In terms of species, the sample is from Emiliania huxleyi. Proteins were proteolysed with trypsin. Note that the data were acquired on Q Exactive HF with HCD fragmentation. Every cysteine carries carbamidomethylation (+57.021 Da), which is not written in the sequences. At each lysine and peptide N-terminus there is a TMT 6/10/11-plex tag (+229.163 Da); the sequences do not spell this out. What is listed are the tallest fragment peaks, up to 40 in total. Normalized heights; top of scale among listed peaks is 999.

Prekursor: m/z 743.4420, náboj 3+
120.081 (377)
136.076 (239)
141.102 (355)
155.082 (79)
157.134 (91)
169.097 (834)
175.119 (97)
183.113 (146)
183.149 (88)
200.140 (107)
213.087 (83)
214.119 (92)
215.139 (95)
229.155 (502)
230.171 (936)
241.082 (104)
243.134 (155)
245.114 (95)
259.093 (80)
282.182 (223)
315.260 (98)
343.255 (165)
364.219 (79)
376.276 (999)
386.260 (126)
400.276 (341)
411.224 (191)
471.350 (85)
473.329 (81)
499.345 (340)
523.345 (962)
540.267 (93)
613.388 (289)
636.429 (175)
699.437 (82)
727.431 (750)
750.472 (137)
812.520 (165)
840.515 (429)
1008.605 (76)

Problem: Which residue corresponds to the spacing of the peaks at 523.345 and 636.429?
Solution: The peaks are 113.084 apart, matching leucine or isoleucine (L/I) with residue mass 113.084.

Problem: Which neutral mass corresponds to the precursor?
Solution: 2227.304 Da, obtained as 3 × (m/z − 1.00728).

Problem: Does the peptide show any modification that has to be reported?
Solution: No, there is none to report.

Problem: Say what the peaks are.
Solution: immonium F (120.081); PA-CO internal (141.102); PA internal (169.097); VN internal (214.119); IE-CO internal (215.139); intact tag (230.171); EE-H2O internal (241.082); IE internal (243.134); EE internal (259.093); IPA internal (282.182); a1 (315.260); b1 (343.255); y1 (376.276); b2 (400.276); PAIE internal (411.224); a3 (471.350); b3 (499.345); y2 (523.345); PAIEE internal (540.267); b4 (613.388); y3 (636.429); a5 (699.437); b5 (727.431); y4 (750.472); a6 (812.520); b6 (840.515); b8 (1008.605)

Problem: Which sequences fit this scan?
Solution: LGVNNIPAIEEVNLFK [99%]

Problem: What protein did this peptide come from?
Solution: Nascent polypeptide-associated complex subunit beta (EMIHUDRAFT_438269, R1DCP8), residues 46 to 61.

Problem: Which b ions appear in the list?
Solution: b1, b2, b3, b4, b5, b6 and b8.

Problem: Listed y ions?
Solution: y1, y2, y3 and y4.